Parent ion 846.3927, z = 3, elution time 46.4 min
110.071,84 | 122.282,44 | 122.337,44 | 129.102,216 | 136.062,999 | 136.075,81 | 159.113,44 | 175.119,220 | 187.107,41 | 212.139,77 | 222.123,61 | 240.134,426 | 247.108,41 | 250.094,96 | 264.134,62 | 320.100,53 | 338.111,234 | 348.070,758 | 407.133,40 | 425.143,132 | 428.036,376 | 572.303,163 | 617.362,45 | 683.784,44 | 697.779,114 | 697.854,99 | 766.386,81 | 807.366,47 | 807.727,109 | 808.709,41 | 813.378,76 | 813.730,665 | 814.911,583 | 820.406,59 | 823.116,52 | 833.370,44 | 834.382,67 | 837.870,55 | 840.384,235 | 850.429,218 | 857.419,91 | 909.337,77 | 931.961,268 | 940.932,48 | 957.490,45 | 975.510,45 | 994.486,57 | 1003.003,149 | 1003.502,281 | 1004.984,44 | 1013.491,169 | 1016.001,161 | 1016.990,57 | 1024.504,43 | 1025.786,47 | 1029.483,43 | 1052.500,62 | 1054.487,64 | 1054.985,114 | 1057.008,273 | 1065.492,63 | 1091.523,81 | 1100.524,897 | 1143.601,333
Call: (ac)-S(ph)KSSYYAPHGGHPAQTELLTDR
Conf.: 80%
Could also be: S(ph)K(ac)SSYYAPHGGHPAQTELLTDR - 15%
Protein match: Cupin type-2 domain-containing protein (PA1140, Q9I4J5); Observed mass: 2536.156 Da
What each peak is, taking the likeliest candidate:
- 1100.524: y20++
- 813.730: precursor-H3PO4+++
- 814.911: y15++
- 240.134: b2-H3PO4
- 1143.601: y10
- 1057.008: y19++
- 931.961: y17++
- 840.384: precursor-H2O+++
- 338.111: b2
- 175.119: y1
- 850.429: y16++
- 1013.491: y18++
- 572.303: y10++
- 425.143: b3
- 697.779: b12++
- 697.854: y13++
- 110.071: immonium H
- 136.075: immonium Y
- 766.386: y14++
- 1091.523: y20-H2O++
- 909.337: b7
- 320.100: b2-H2O
- 617.362: y5
- 975.510: y8
- 1004.984: y18-NH3++
- 407.133: b3-H2O

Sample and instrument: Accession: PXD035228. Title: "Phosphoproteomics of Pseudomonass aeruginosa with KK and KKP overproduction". The material is from Pseudomonas aeruginosa PAO1. Recorded for this sample: strain: PAO1; genotype: overexpression of pfkA-pfkB-pfpC (KKP) from pHERD20T; treatment: L-arabinose induction; medium: LB with ampicillin. The protease here was trypsin. The fragmentation method was HCD, and the measurements were made on Q Exactive HF.